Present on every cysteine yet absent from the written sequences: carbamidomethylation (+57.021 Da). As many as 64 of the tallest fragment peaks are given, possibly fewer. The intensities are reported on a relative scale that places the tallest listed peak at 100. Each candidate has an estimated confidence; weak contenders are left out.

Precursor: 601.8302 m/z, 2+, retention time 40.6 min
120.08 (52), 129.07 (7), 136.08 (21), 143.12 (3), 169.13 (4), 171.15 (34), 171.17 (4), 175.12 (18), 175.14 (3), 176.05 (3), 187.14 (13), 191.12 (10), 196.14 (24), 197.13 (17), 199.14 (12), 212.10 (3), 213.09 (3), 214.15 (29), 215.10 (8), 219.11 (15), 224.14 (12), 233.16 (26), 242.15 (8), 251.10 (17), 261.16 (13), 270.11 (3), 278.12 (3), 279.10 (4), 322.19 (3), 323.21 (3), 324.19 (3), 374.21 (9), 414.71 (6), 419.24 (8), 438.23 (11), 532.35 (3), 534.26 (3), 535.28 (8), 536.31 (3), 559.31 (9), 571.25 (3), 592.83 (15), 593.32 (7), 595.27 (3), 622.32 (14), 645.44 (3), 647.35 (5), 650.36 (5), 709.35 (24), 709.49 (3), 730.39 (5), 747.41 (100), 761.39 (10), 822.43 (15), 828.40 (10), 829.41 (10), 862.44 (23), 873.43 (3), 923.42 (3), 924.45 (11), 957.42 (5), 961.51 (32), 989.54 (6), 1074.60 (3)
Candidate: QIVDPNTLFR (0.99)
Formula: C54H87N15O16 | Precursor mass error: +0.3 ppm | Share of listed intensity explained: 53% | Bond coverage: 8 of 9 | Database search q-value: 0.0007 | Order not fixed by the main ion series: T7-L8
Annotated peaks: y6 = 747.41, imm F = 120.08, y8 = 961.51, a2 = 214.15, int. LF-28 = 233.16, y7 = 862.44, y1 = 175.12, prec-18(2+) = 592.83, int. LF = 261.16, b2-18 = 224.14, b4-18 = 438.23, y6(2+) = 374.21, b2 = 242.15, int. VD = 215.10, b5-18 = 535.28, prec-17(2+) = 593.32, y6-17 = 730.39, y5 = 650.36, int. PN = 212.10, b3-17 = 324.19, y9 = 1074.60, b3-18 = 323.21, y2 = 322.19, int. DP = 213.09, y4 = 536.31

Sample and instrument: Source species: Olea europaea subsp. europaea. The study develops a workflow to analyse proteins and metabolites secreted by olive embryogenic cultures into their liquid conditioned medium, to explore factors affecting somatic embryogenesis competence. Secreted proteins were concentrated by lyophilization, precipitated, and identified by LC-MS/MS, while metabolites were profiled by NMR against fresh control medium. The sample: strain: cultivar Galega vulgar, embryogenic line; material: conditioned culture medium (secretome). Proteins were digested with trypsin. The mass spectrometer was Orbitrap Exploris 240.